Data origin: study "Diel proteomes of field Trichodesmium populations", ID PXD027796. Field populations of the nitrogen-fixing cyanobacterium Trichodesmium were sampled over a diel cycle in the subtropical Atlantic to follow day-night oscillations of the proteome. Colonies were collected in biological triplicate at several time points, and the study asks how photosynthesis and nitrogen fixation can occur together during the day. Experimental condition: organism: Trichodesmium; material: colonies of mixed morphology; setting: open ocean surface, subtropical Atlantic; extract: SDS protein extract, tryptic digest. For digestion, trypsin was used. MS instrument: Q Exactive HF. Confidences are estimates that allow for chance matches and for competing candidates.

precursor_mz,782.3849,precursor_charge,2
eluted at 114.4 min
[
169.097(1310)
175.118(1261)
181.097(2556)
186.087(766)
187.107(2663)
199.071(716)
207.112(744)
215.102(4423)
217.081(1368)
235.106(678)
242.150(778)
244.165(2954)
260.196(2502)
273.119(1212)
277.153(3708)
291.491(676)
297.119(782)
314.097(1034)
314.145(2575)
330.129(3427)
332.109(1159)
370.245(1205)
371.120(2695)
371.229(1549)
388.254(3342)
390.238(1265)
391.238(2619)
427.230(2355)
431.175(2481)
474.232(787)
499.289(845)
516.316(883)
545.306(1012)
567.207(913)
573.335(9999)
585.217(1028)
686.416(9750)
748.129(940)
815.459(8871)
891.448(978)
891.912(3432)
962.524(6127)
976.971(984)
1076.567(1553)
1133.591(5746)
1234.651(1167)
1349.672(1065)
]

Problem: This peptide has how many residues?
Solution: Number of residues: 14.

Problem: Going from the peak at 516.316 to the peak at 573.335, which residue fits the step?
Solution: The distance between the peaks is 57.019, which fits the residue mass of glycine (G), 57.021.

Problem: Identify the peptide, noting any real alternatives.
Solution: VDN(+0.98)TGNFELGQQIK
Estimated probability: 99%
Next best: nothing close

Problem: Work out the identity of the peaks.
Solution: 573.335 y5, 686.416 y6, 815.459 y7, 962.524 y8, 1133.591 y10, 215.102 b2, 330.129 b3, 388.254 y3, 187.107 a2, 314.145 internal GQQ, 260.196 y2, 431.175 b4, 427.230 internal LGQQ, 1076.567 y9, 371.229 y3-NH3, 217.081 internal N(+0.98)T, 273.119 internal TGN, 370.245 y3-H2O, 1234.651 y11, 332.109 internal DN(+0.98)T, 1349.672 y12, 314.097 internal DN(+0.98)T-H2O, 585.217 b6-NH3, 516.316 y4, 499.289 y4-NH3, 242.150 internal QI, 186.087 internal GQ, 199.071 internal N(+0.98)T-H2O

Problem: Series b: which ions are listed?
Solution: b2, b3 and b4.

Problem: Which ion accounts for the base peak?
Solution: The identity of the m/z 573.335 peak is y5: the last 5 residues (GQQIK), charge 1+.